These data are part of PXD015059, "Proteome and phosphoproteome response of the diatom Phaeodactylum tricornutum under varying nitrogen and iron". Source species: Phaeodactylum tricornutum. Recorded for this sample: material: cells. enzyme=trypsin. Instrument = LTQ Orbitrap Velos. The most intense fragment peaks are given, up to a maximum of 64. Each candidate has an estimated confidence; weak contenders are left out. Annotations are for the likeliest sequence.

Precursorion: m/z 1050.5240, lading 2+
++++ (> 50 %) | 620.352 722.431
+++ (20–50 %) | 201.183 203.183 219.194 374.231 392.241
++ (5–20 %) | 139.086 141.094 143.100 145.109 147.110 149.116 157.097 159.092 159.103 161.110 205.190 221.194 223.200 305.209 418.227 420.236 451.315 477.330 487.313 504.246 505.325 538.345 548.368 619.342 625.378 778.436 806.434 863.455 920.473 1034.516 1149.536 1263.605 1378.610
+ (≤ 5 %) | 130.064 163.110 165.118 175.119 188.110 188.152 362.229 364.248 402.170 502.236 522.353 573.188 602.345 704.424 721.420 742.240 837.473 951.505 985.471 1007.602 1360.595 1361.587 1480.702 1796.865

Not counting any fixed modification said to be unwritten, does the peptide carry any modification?
Yes, list an iTRAQ 8-plex tag on the N-terminus and an iTRAQ 8-plex tag on K14.

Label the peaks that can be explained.
451.32 = y1 +K[iTRAQ8plex]; 538.35 = y2 +S; 625.38 = y3 +S; 722.43 = y4 +P; 837.47 = y5 +D; 951.51 = y6 +N; 1480.70 = y11; 392.24 = b1 +[iTRAQ8plex]-S; 505.33 = b2 +L; 620.35 = b3 +D; 806.43 = b4 +W; 863.46 = b5 +G; 920.47 = b6 +G; 1034.52 = b7 +N; 1149.54 = b8 +D; 1263.61 = b9 +N; 1378.61 = b10 +D; 704.42 = y4-H2O; 487.31 = b2-H2O; 602.35 = b3-H2O; 1360.60 = b10-H2O; 1361.59 = b10-NH3; 364.25 = a1; 477.33 = a2; 778.44 = a4; 159.09 = imm. W; 305.21 = tag ion

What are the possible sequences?
[iTRAQ8plex]-SLDWGGNDNDPSSK[iTRAQ8plex], 99%

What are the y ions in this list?
y1, y2, y3, y4, y5, y6 and y11.

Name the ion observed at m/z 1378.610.
m/z 1378.610 is identified as b10, representing the first 10 residues (SLDWGGNDND), charge 1+.

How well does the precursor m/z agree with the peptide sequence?
m/z calculated: 1050.5263. Resulting error: -2.2 ppm.

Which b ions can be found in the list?
b1, b2, b3, b4, b5, b6, b7, b8, b9 and b10.